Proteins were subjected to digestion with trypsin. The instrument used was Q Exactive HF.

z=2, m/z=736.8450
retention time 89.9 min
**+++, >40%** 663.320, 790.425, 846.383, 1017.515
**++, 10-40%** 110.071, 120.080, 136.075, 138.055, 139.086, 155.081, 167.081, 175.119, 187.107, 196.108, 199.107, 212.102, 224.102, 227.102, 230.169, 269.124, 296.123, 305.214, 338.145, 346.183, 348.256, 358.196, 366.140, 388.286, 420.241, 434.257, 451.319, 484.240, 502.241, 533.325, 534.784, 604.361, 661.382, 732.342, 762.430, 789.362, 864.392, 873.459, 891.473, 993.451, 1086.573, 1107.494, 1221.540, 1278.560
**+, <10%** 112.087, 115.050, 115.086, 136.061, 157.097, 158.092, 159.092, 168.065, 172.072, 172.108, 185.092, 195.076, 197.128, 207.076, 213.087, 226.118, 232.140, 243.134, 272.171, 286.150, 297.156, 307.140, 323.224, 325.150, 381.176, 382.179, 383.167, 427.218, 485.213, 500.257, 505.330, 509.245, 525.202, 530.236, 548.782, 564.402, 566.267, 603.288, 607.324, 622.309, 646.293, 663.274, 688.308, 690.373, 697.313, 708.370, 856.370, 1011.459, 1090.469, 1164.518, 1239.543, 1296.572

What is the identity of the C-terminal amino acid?
Residue: leucine or isoleucine (L/I).

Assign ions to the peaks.
y2-H2O+ = 243.134 | intact tag = 305.214 | y3+ = 358.196 | y4-H3PO4+ = 427.218 | b1+ = 434.257 | y5-H3PO4+ = 484.240 | a2+ = 505.330 | b2+ = 533.325 | b3+ = 604.361 | b4+ = 661.382 | a5+ = 762.430 | b5+ = 790.425 | b6-H2O+ = 873.459 | b6+ = 891.473 | b8-H3PO4+ = 1017.515

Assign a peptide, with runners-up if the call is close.
1. (+304.21)-EVAGETGS(+79.97)PEL	0.99

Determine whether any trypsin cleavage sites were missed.
The peptide contains none.